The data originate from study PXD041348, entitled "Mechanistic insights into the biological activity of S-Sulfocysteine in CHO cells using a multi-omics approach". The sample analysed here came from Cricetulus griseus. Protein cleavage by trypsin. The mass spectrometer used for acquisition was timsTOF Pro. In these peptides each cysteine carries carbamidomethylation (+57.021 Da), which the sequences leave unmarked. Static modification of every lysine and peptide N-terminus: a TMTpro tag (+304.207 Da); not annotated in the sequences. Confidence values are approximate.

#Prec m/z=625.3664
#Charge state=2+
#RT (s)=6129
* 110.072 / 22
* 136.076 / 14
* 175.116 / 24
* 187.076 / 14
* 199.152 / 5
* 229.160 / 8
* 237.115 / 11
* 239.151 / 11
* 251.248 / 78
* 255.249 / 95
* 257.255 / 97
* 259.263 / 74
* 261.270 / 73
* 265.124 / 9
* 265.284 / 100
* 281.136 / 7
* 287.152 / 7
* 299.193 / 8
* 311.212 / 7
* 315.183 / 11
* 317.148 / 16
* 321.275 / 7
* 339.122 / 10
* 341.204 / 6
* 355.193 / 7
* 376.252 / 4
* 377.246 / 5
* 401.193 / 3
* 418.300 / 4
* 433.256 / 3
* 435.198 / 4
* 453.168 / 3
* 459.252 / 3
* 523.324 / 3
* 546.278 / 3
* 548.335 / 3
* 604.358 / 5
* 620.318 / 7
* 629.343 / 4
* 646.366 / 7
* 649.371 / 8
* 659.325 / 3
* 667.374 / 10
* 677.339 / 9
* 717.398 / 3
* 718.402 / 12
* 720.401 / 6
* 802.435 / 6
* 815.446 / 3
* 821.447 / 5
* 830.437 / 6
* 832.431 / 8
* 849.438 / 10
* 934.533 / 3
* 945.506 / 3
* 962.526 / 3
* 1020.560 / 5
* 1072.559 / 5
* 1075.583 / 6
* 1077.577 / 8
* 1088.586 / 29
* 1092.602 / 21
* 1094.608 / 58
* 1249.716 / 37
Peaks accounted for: 175.116 = y1 +R | 646.366 = y5 | 832.431 = y7 +GE | 418.300 = b1 +L | 604.358 = b3 +GE | 718.402 = b4 +N | 849.438 = b5 +M | 962.526 = b6 +I | 629.343 = y5-NH3 | 945.506 = b6-NH3 | 821.447 = a5 | 934.533 = a6 | 1249.716 = precursor
Putative IDs:
1. LGENMILR	90%
Matched intensity: 12%; Backbone bonds with an ion: 6 of 7; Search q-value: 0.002; Protein match: Elongation factor Ts, mitochondrial (Tsfm, G3HW62); Residues: 192-199; Taxon: Cricetulus griseus; Neutral mass: 1248.718 Da; Order taken from the database: G2-E3